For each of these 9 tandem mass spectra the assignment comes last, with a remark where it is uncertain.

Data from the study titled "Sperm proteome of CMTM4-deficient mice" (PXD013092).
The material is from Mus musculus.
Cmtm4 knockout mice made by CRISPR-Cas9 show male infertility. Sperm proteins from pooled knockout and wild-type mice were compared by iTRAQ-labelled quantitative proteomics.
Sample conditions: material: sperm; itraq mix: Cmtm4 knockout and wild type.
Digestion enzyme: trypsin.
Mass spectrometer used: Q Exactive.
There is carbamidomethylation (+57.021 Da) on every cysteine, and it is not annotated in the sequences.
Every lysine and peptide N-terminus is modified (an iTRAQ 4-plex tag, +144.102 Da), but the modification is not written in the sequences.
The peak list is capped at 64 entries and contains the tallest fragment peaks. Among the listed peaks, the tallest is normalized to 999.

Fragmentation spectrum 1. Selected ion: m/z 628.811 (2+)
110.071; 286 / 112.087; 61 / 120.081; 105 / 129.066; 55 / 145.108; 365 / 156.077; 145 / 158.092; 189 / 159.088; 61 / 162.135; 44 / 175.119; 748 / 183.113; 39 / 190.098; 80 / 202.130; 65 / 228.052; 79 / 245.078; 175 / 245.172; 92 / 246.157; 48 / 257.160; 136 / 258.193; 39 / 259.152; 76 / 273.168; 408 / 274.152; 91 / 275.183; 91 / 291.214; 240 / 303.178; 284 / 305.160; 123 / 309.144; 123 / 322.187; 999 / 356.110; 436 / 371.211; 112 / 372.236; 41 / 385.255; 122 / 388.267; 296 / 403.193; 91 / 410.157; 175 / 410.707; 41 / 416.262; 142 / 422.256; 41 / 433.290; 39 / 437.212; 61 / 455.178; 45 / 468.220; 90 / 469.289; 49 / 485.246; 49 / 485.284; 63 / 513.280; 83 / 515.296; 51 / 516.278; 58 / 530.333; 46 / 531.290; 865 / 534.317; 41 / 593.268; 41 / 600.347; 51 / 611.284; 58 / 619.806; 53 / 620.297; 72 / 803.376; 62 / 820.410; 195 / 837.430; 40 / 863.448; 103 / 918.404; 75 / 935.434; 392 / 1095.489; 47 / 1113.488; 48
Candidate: QFREDDFR
Confidence in the match: 0.40
Annotation: 112.087 = immonium R-NH3, 120.081 = immonium F, 145.108 = intact tag, 158.092 = y1-NH3, 175.119 = y1, 245.172 = a1, 273.168 = b1, 305.160 = y2-NH3, 322.187 = y2, 410.707 = b5++, 437.212 = y3, 468.220 = b6++, 619.806 = prec-H2O++, 620.297 = prec-NH3++, 803.376 = b5-NH3, 820.410 = b5, 918.404 = b6-NH3, 935.434 = b6

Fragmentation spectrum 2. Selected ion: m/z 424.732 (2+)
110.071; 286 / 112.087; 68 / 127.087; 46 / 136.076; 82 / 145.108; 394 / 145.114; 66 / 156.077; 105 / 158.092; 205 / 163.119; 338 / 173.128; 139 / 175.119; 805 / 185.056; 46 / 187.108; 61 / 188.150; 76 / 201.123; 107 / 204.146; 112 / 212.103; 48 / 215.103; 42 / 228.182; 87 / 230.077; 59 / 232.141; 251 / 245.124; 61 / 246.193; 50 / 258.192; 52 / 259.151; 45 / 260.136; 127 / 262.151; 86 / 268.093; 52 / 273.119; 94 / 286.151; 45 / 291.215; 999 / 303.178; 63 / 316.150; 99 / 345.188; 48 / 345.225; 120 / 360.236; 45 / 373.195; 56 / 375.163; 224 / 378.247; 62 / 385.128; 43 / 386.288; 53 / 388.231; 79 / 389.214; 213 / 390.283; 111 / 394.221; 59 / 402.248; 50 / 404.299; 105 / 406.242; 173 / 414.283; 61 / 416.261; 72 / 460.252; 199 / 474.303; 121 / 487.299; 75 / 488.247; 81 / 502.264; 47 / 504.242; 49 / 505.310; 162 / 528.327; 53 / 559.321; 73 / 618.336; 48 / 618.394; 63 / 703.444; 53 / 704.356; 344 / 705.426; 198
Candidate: not identified

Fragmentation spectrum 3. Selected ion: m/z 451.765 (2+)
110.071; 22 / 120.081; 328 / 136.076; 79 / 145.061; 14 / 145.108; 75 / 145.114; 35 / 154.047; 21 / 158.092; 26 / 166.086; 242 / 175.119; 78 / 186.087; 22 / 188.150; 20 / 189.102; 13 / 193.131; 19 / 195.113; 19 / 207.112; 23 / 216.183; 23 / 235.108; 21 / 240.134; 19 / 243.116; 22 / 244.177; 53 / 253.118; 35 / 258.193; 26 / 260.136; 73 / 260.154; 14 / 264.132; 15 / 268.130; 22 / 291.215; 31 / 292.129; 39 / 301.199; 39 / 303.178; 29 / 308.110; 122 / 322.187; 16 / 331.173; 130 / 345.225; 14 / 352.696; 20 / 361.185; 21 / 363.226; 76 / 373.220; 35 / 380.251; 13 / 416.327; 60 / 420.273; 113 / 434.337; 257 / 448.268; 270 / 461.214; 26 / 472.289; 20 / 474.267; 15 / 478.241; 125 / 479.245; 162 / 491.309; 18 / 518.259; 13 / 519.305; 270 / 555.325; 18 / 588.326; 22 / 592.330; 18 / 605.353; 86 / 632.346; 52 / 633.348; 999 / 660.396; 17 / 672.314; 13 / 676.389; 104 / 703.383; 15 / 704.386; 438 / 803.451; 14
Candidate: no confident match

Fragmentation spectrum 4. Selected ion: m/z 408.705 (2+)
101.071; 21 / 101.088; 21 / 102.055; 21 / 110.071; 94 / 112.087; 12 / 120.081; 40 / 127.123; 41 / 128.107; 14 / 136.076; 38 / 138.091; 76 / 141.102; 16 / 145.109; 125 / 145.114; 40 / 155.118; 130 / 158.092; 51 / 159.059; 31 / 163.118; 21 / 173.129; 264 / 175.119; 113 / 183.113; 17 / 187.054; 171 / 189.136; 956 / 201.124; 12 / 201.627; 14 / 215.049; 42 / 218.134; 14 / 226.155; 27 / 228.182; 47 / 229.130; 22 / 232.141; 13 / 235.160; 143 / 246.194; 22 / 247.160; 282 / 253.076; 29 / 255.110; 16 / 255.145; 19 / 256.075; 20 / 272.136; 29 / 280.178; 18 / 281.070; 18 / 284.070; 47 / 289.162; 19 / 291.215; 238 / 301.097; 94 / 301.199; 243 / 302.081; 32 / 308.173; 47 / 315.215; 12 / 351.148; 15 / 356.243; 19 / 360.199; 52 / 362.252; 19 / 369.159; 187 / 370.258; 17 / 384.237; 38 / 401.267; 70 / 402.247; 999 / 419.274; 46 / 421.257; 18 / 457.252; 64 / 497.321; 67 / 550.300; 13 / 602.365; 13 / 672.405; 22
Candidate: no confident match

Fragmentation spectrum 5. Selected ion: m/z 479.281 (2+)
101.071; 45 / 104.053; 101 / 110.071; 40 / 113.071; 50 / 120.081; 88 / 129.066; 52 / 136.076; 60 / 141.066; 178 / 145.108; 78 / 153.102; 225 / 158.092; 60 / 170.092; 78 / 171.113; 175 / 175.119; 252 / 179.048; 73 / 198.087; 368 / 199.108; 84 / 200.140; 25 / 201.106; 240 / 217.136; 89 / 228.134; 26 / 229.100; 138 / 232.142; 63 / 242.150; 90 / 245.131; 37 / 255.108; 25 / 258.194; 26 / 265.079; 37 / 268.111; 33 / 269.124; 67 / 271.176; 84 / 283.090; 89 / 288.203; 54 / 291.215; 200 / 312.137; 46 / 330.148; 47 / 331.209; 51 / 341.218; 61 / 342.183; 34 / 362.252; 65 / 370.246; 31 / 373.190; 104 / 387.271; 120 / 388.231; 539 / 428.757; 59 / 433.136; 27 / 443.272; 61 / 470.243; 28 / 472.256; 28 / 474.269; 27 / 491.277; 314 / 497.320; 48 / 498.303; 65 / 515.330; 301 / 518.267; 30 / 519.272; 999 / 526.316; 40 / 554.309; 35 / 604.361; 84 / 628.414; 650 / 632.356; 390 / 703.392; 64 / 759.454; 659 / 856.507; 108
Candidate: no peptide assigned

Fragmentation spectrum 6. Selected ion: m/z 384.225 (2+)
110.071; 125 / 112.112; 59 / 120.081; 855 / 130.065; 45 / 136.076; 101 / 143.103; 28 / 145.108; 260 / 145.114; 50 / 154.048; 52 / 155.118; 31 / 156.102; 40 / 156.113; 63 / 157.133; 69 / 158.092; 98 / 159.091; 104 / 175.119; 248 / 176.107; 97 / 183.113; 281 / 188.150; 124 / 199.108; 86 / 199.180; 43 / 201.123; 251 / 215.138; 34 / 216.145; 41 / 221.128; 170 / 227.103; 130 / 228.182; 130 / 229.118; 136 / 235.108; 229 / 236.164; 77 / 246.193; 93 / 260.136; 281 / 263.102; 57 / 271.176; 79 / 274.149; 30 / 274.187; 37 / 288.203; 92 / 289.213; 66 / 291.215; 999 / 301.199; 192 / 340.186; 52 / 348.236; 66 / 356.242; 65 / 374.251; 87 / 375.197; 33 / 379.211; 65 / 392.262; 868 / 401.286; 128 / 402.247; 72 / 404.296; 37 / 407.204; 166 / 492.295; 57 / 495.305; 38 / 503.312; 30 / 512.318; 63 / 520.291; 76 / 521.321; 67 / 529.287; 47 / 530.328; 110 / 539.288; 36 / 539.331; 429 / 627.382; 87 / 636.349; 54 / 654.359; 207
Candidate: none found

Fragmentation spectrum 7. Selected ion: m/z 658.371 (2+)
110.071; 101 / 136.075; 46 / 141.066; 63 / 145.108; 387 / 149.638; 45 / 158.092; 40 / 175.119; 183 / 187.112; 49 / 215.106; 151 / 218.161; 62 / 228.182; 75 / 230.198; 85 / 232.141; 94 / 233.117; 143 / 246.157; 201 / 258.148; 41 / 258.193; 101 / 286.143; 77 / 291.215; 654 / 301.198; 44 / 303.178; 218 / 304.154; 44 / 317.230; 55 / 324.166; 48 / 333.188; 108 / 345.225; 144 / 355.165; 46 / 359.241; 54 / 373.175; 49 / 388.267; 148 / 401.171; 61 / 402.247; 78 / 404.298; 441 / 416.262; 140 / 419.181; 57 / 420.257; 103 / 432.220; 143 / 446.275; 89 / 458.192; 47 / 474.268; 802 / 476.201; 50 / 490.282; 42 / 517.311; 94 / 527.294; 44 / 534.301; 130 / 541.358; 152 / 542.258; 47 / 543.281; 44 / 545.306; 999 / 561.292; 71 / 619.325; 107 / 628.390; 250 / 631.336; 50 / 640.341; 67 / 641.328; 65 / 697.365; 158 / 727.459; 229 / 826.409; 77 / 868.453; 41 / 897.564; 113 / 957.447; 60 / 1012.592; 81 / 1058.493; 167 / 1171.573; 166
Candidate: unassigned

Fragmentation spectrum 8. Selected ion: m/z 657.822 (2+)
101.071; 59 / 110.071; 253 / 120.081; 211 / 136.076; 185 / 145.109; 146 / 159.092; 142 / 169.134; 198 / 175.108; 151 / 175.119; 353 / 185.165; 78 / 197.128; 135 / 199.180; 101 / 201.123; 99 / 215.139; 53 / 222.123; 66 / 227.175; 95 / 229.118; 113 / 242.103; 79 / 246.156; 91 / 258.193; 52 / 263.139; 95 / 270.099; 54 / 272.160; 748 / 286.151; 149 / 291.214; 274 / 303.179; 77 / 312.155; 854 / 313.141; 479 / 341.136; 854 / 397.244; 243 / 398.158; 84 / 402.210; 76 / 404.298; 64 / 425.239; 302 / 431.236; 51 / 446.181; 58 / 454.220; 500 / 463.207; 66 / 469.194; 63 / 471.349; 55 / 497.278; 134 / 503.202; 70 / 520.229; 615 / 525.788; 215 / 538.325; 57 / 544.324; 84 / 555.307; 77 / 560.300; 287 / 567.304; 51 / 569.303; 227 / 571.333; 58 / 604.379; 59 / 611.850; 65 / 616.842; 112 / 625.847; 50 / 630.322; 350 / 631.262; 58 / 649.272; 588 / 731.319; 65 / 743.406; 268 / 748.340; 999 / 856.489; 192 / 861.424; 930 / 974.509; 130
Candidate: not identified

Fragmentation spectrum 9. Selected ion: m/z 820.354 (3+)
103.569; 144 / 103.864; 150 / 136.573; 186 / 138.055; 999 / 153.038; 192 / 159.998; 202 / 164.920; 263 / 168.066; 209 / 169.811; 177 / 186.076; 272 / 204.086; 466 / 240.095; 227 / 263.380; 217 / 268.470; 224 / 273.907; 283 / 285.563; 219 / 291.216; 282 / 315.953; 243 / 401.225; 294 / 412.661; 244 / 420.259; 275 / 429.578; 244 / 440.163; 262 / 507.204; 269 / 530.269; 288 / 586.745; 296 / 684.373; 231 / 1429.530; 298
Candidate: unknown